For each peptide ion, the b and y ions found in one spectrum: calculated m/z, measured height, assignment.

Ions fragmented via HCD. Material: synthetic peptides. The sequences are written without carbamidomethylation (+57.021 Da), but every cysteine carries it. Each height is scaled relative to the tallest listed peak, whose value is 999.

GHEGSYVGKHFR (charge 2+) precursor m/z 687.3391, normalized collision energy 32
175.119 : 191 [y1] / 195.088 : 999 [b2]
322.187 : 48 [y2] / 324.130 : 434 [b3]
459.246 : 142 [y3] / 468.184 : 40 [b5]
590.299 : 209 [y10 2+] / 644.363 : 253 [y5]
658.828 : 125 [y11 2+] / 730.315 : 135 [b7]
743.431 : 209 [y6] / 906.494 : 169 [y7]
993.526 : 128 [y8] / 1050.548 : 709 [y9]
1179.591 : 746 [y10]

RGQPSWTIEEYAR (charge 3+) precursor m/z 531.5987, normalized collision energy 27
175.119 : 114 [y1] / 246.156 : 67 [y2]
263.640 : 94 [b5 2+] / 342.188 : 202 [b3]
356.680 : 29 [b6 2+] / 390.698 : 95 [y6 2+]
407.204 : 84 [b7 2+] / 409.219 : 182 [y3]
441.222 : 25 [y7 2+] / 526.273 : 422 [b5]
528.267 : 31 [b9 2+] / 538.262 : 352 [y4]
667.305 : 999 [y5] / 712.353 : 267 [b6]
780.389 : 442 [y6] / 813.400 : 349 [b7]
881.436 : 335 [y7] / 926.484 : 85 [b8]
1067.516 : 82 [y8]

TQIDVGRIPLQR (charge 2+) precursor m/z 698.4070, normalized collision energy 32
175.119 : 296 [y1] / 230.114 : 339 [b2]
343.198 : 23 [b3] / 391.753 : 16 [y6 2+]
420.264 : 54 [y7 2+] / 458.225 : 61 [b4]
469.798 : 999 [y8 2+] / 513.314 : 165 [y4]
527.312 : 43 [y9 2+] / 557.293 : 16 [b5]
583.854 : 19 [y10 2+] / 626.398 : 70 [y5]
647.883 : 17 [y11 2+] / 770.416 : 95 [b7]
883.500 : 85 [b8] / 1053.616 : 21 [y9]
1093.636 : 20 [b10] / 1221.695 : 161 [b11]

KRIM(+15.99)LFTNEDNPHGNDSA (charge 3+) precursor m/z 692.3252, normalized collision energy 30
177.087 : 559 [y2] / 273.165 : 98 [b4 2+]
285.203 : 114 [b2] / 292.114 : 51 [y3]
329.707 : 224 [b5 2+] / 398.287 : 44 [b3]
403.241 : 562 [b6 2+] / 453.765 : 263 [b7 2+]
463.178 : 83 [y5] / 510.787 : 379 [b8 2+]
528.205 : 63 [y10 2+] / 545.323 : 302 [b4]
575.308 : 440 [b9 2+] / 600.237 : 389 [y6]
632.821 : 413 [b10 2+] / 658.407 : 360 [b5]
689.843 : 296 [b11 2+] / 697.290 : 999 [y7]
738.369 : 60 [b12 2+] / 805.475 : 518 [b6]
806.899 : 173 [b13 2+] / 811.333 : 257 [y8]
835.409 : 130 [b14 2+] / 892.431 : 135 [b15 2+]
906.523 : 210 [b7] / 926.360 : 690 [y9]
949.944 : 416 [b16 2+] / 993.460 : 89 [b17 2+]
1020.566 : 107 [b8] / 1055.402 : 322 [y10]
1169.445 : 320 [y11] / 1264.635 : 55 [b10]
1270.493 : 191 [y12]

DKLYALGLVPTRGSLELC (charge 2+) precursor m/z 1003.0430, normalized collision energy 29
179.048 : 167 [y1] / 244.129 : 241 [b2]
292.133 : 114 [y2] / 357.213 : 282 [b3]
421.175 : 21 [y3] / 520.277 : 204 [b4]
534.259 : 8 [y4] / 591.314 : 273 [b5]
678.313 : 6 [y6] / 704.398 : 347 [b6]
736.417 : 12 [b14 2+] / 743.408 : 21 [y14 2+]
761.419 : 131 [b7] / 792.959 : 32 [b15 2+]
834.414 : 26 [y7] / 857.480 : 246 [b16 2+]
874.503 : 235 [b8] / 914.022 : 210 [b17 2+]
935.461 : 20 [y8] / 973.572 : 335 [b9]
1032.514 : 999 [y9] / 1131.583 : 351 [y10]
1244.667 : 165 [y11] / 1301.688 : 739 [y12]
1327.773 : 17 [b12] / 1384.795 : 6 [b13]
1414.772 : 329 [y13] / 1471.827 : 21 [b14]
1485.809 : 286 [y14] / 1584.911 : 27 [b15]
1648.873 : 186 [y15] / 1713.953 : 35 [b16]
1761.957 : 61 [y16] / 1827.037 : 12 [b17]